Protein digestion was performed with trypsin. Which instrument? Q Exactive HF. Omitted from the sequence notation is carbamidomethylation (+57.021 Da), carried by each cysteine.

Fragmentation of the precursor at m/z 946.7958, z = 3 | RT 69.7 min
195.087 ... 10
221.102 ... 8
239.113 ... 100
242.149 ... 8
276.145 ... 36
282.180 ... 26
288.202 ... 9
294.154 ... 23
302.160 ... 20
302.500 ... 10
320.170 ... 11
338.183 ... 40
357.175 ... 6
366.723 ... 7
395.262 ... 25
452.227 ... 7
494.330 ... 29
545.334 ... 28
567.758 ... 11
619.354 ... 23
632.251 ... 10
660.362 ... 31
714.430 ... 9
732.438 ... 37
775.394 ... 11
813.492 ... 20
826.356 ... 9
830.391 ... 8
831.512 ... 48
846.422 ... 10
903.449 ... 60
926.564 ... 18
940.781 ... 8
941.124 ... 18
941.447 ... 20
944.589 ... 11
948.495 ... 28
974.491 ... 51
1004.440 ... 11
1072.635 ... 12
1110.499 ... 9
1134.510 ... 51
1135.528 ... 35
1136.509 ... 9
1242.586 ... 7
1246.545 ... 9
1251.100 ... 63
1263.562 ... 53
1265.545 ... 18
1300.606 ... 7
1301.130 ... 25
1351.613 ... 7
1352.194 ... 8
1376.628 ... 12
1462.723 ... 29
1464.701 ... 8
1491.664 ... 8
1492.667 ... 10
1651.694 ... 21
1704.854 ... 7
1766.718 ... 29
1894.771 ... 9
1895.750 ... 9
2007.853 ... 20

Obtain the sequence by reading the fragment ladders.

With a charge of 3+, the precursor at m/z 946.7958 amounts to 2837.366 Da as a neutral molecule.

Reading the y ions from the C-terminus, with water plus a proton (19.018) as the start:
y2 288.202: +269.184 = a mass that would fit L/I + R
y4 545.334: +257.132 = a mass that would fit A + W, or E + K, or R + T
y5 660.362: +115.028 = D
y6 775.394: +115.032 = D
y7 846.422: +71.028 = A
y8 903.449: +57.027 = G
y9 974.491: +71.042 = A
y10 1134.510: +160.019 = C(+57.02)
y11 1263.562: +129.052 = E
y12 1376.628: +113.066 = L/I
y13 1491.664: +115.036 = D
y14 1651.694: +160.030 = C(+57.02)
y15 1766.718: +115.024 = D
y16 1894.771: +128.053 = Q
y17 2007.853: +113.082 = L/I
From: last y ion; to: whole peptide (MH+); difference: 830.52 = a gap that this step does not resolve

We read the b series from the N-terminus, starting from a proton (1.007):
b2 239.113: +238.106 = a mass that would fit H + T
b3 338.183: +99.070 = V
b 619.354: +281.171 = a gap that this step does not resolve
b 732.438: +113.084 = L/I
b 831.512: +99.074 = V
b 944.589: +113.077 = L/I
b 1072.635: +128.046 = Q
b 1462.723: +390.088 = a gap that this step does not resolve
b 1704.854: +242.131 = a mass that would fit E + L/I, or K + N

That gives <gap 238.106>V<gap 281.171>LVLQDCDLECAGADD<gap 257.132><gap 269.184>; these steps do not settle the rest. L = Leu or Ile.

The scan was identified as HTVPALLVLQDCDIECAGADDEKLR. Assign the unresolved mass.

HT accounts for the 238.106 gap (calc. 238.107).
PAL accounts for the 281.171 gap (calc. 281.174).
EK accounts for the 257.132 gap (calc. 257.138).
LR accounts for the 269.184 gap (calc. 269.185).
Whole peptide: calculated 2837.369 Da, measured 2837.366.

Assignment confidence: 99%
Explained peaks:
b2+	239.113
y22++	1251.100
y8+	903.449
y11+	1263.562
y9+	974.491
y10+	1134.510
b8+	831.512
b3+	338.183
b7+	732.438
y5+	660.362
b13+	1462.723
y15+	1766.718
internal PALLV	494.330
y4+	545.334
internal PAL	282.180
internal PALL	395.262
b6+	619.354
y14+	1651.694
y17+	2007.853
b8-H2O+	813.492
b9-H2O+	926.564
prec-NH3+++	941.124
y12+	1376.628
b10+	1072.635
y10++	567.758
b9+	944.589
y17++	1004.440
b3-H2O+	320.170
y6+	775.394
y13+ 13C	1492.667
y7+	846.422
y16+	1894.771
y19++	1110.499
b7-H2O+	714.430
y2+	288.202
y14++	826.356
y11-NH3+	1246.545
y13+	1491.664
prec-H2O+++	940.781
b2-H2O+	221.102
internal LQ	242.149
y8++	452.227
b15+	1704.854
b7++	366.723
y22-NH3++	1242.586
internal LQD	357.175